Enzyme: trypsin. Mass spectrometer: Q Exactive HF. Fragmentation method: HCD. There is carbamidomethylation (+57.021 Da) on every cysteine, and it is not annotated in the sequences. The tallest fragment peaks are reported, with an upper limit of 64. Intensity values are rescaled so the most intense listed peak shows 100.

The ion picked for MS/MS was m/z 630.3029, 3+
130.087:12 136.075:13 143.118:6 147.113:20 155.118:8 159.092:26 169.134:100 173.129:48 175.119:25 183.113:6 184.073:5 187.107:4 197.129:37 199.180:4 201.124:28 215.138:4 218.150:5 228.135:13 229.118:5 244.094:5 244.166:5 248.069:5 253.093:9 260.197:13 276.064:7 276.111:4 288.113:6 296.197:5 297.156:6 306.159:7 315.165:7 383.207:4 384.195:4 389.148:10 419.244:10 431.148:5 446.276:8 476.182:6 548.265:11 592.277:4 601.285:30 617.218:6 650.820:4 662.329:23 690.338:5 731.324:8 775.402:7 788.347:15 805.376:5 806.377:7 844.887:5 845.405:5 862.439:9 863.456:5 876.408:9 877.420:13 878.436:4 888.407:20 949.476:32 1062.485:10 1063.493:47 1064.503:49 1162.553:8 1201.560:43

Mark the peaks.
175.119 [y1 +R] | 306.159 [y2 +M] | 419.244 [y3 +L] | 662.329 [y5 +NE] | 862.439 [y7 +SI] | 949.476 [y8 +S] | 1064.503 [y9 +D] | 1201.560 [y10 +H] | 601.285 [y10^2] | 650.820 [y11^2 +V] | 788.347 [y13^2 +N[+0.9840]C] | 844.887 [y14^2 +L] | 888.407 [y15^2 +S] | 201.124 [b2 +LS] | 592.277 [y10-H2O^2] | 183.113 [b2-H2O] | 296.197 [b3-H2O] | 173.129 [a2] | 228.135 [int IN] | 229.118 [int LN[+0.9840]] | 244.094 [int NE] | 248.069 [int N[+0.9840]C-CO] | 253.093 [int HD] | 276.064 [int N[+0.9840]C] | 297.156 [int SIN-H2O] | 315.165 [int SIN] | 389.148 [int LN[+0.9840]C] | 476.182 [int SLN[+0.9840]C]

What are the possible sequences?
LSLN[+0.9840]CVHDSSINELMR - highly likely

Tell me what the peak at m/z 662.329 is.
That's y5 at m/z 662.329, in other words the last 5 residues (NELMR), charge 1+.

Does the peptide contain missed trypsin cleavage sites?
No missed sites.

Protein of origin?
Nop domain-containing protein (nol-58, O45012, Caenorhabditis elegans), residues 101 to 116.

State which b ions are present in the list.
b2.